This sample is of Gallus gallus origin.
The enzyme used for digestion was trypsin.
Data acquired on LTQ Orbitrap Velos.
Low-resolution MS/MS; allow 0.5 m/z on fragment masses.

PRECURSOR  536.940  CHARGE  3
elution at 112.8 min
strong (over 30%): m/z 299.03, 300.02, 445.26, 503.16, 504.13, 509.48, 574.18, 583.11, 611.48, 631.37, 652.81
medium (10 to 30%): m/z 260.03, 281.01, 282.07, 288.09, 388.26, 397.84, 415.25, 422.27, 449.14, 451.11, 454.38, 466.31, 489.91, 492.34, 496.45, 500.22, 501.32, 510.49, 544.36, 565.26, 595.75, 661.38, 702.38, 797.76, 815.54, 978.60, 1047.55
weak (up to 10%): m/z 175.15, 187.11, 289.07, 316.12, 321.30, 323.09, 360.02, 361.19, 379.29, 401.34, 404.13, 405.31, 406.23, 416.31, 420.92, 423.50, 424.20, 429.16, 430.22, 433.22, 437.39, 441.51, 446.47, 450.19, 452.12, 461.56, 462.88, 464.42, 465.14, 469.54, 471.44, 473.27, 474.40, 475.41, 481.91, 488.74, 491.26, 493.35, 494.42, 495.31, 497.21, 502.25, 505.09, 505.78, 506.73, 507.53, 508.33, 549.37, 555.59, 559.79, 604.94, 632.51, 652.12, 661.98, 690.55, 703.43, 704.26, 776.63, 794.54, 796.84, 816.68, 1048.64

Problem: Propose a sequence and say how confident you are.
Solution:
#1 TWLWDLYSVGPSGK (confidence 99%)

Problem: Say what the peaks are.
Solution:
388.26 y4
445.26 y5 +G
544.36 y6 +V
631.37 y7 +S
316.12 y7^2
794.54 y8 +Y
397.84 y8^2
454.38 y9^2 +L
604.94 y11^2 +WD
661.38 y12^2 +L
288.09 b2 +TW
401.34 b3 +L
702.38 b5 +WD
815.54 b6 +L
978.60 b7 +Y
489.91 b7^2
583.11 b9^2 +SV
611.48 b10^2 +G
187.11 y2-NH3
1047.55 b8-H2O
632.51 y7 isotope
816.68 b6 isotope
1048.64 b8-H2O isotope

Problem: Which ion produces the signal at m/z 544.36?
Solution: m/z 544.36 = y6; the last 6 residues (VGPSGK), charge 1+.

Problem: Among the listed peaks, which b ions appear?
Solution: b2, b3, b5, b6, b7, b9 and b10.

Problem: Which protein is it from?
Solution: Alpha-2-macroglobulin like 1 (A2ML1, A0A8V0ZQ48), residues 311 to 324.